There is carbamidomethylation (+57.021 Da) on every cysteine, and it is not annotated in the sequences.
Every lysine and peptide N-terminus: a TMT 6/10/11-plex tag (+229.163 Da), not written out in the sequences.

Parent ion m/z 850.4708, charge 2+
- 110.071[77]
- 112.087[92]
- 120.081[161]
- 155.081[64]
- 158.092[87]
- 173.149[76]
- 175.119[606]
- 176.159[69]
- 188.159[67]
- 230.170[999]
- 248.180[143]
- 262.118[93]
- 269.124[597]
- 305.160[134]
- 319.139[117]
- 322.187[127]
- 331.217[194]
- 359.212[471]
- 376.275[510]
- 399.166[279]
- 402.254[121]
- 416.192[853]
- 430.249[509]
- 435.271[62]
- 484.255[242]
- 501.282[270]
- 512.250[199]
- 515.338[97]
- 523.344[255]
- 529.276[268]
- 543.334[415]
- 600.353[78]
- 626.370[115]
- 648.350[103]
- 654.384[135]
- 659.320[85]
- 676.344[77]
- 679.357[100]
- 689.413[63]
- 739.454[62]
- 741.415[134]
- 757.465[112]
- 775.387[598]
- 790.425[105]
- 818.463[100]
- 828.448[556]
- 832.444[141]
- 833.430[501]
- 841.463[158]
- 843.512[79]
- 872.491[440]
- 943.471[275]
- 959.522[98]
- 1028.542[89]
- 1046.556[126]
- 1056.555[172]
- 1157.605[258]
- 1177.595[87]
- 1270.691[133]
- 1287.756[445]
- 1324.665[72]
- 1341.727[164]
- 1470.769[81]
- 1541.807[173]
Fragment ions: 376.275 y1 +K | 523.344 y2 +F | 654.384 y3 +M | 741.415 y4 +S | 828.448 y5 +S | 943.471 y6 +D | 1056.555 y7 +I | 1157.605 y8 +T | 1270.691 y9 +L | 1341.727 y10 +A | 359.212 b1 +E | 430.249 b2 +A | 543.334 b3 +L | 757.465 b5 +TI | 872.491 b6 +D | 959.522 b7 +S | 1046.556 b8 +S | 1177.595 b9 +M | 1324.665 b10 +F | 626.370 b4-H2O | 739.454 b5-H2O | 1028.542 b8-H2O | 331.217 a1 | 402.254 a2 | 515.338 a3 | 841.463 parent-H2O++ | 120.081 imm(F) | 230.170 whole tag
Putative peptide: EALTIDSSMFK
Confidence in the match: high
Other contenders: none close
PTMs: only the fixed ones | Precursor mass error: +0.1 ppm | Intensity explained: 49% | Bond coverage: 10 of 10 | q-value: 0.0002 | Precursor neutral mass: 1698.927 Da | Order taken from the database: none

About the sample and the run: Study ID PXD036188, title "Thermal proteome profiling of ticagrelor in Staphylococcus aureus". organism=Staphylococcus aureus. The sample: tmt mix: ticagrelor doses and temperatures (2D thermal proteome profiling). The proteins had been digested by trypsin. Instrument for these spectra: Q Exactive.